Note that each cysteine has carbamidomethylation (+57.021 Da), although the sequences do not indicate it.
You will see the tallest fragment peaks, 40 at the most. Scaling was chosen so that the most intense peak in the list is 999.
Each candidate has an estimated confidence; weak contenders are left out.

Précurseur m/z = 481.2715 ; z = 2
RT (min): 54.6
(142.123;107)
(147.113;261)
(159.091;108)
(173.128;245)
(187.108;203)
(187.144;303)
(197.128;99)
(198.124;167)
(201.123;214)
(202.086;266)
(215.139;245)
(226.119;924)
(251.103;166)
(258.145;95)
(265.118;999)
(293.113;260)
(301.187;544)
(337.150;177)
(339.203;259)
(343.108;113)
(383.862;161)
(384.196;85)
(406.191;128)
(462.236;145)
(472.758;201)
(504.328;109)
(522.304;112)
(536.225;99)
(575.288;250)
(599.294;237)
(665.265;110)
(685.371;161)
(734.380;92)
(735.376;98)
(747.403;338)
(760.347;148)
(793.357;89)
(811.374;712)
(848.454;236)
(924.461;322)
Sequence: ITGFLEPGK (almost certain, 99%)
Modified residues: none
Formula: C45H72N10O13
Mass error: +0.4 ppm
Intensity explained: 25%
Bonds covered: 4 of 8
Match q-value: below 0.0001
Protein match: Lipopolysaccharide-binding protein (LBP, Q2TBI0)
Protein positions: 398-406
Organism: Bos taurus
Order not fixed by the main ion series: G3-E6, P7-G8
Peaks accounted for: 301.187 = y3+, 747.403 = y7+, 187.144 = a2+, 147.113 = y1+, 215.139 = b2+, 848.454 = y8+, 187.108 = y2-NH3+, 472.758 = prec-NH3++, 197.128 = b2-H2O+
Another precursor seems to contribute: YEPQLPDHWEK, charge 3, m/z 481.23; its peaks: 293.113 = b2+, 462.236 = y3+, 599.294 = y4+, 811.374 = y6+, 924.461 = y7+

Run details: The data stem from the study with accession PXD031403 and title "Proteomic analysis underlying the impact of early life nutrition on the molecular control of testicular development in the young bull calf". Sampled organism(s): Bos taurus. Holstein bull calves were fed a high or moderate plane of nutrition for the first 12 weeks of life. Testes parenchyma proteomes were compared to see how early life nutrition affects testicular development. The sample: material: testes parenchyma. Proteolysis: trypsin. Tandem mass spectra were obtained on Q Exactive by means of HCD fragmentation.